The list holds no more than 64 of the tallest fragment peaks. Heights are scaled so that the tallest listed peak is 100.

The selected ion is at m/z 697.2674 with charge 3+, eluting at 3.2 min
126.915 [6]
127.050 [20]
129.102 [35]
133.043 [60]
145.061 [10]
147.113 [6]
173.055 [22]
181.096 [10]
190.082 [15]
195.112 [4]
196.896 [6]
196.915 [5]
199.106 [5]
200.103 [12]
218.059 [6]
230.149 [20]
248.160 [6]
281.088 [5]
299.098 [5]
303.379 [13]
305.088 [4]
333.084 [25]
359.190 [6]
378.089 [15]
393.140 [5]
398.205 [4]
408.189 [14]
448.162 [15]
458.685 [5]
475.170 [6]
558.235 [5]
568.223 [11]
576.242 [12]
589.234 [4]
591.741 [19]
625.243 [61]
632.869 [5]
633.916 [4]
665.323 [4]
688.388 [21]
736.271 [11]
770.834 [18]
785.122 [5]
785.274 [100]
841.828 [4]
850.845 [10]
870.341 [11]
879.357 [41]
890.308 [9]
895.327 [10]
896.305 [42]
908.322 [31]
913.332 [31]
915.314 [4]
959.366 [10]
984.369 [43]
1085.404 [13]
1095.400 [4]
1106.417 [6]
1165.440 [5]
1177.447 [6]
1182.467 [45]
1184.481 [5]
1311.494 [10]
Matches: {"GDC[+57.0215]GC[+57.0215]TKEPTAQC[+57.0215]GC[+57.0215]C[+57.0215]TK": "99%"}
Mods: carbamidomethylation on C3, carbamidomethylation on C5, carbamidomethylation on C13, carbamidomethylation on C15 and carbamidomethylation on C16
Molecular formula: C77H128N26O32S5
Theoretical neutral mass: 2088.7792 Da
Precursor error: +0.6 ppm
Share of listed intensity explained: 82%
Cleavages seen: 14 of 17
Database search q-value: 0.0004
Order not fixed by the main ion series: G1-D2, T6-E8
Assignments:
y1-H2O 129.102
immonium C(cam) 133.043
a2 145.061
y1 147.113
b2 173.055
int(PT-H2O) 181.096
int(PT) 199.106
int(AQ) 200.103
int(C[+57.0215]G) 218.059
y2-H2O 230.149
y2 248.160
a3 305.088
b3 333.084
int(TKE) 359.190
int(C[+57.0215]GC[+57.0215]) 378.089
y6++ 393.140
int(PTAQ) 398.205
y3 408.189
y7-H2O++ 448.162
int(PTAQC[+57.0215]) 558.235
y4 568.223
b11++ 589.234
y10++ 591.741
y5 625.243
y13++ 770.834
y6 785.274
y14++ 850.845
y15-H2O++ 870.341
y15++ 879.357
b8-H2O 890.308
y7-H2O 895.327
y7-NH3 896.305
b8 908.322
y7 913.332
y16++ 959.366
y8 984.369
y9 1085.404
b10 1106.417
y10-NH3 1165.440
b11 1177.447
y10 1182.467

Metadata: For digestion, trypsin was used. Fragmentation | HCD.